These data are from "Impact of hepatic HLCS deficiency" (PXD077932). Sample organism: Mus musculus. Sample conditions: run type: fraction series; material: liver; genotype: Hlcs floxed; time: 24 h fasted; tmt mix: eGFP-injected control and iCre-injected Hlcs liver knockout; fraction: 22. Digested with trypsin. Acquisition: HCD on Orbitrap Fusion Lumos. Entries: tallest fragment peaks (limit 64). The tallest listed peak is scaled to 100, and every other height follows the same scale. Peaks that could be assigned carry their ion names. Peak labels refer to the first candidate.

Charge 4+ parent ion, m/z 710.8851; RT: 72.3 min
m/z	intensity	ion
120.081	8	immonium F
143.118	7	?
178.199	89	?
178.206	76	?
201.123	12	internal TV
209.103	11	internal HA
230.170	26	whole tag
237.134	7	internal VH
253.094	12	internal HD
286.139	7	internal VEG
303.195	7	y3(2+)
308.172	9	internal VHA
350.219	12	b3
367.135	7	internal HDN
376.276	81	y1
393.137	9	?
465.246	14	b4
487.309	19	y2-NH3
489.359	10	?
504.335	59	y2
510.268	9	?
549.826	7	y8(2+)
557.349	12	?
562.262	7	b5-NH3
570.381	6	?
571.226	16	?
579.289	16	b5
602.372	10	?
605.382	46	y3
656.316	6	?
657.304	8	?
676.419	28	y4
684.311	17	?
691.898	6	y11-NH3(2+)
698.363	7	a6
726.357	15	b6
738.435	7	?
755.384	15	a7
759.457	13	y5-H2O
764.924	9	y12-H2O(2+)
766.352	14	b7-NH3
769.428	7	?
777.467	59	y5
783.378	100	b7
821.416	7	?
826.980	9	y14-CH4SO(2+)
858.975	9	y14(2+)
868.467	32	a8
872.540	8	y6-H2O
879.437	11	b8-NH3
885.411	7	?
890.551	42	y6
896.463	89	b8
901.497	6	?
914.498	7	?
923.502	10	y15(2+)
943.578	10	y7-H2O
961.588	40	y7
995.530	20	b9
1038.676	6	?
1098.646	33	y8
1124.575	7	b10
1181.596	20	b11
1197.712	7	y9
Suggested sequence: VIHDNFGIVEGLM(+15.99)TTVHAITATQK(+229.16)
Confidence: very high
Molecular formula: C123[13C]4H207N32[15N]O38S | Theoretical neutral mass: 2839.5105 Da | Intensity explained: 75% | Bond coverage: 18 of 23 | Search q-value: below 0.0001 | Residues the ladder does not order: V1-H3, L12-T15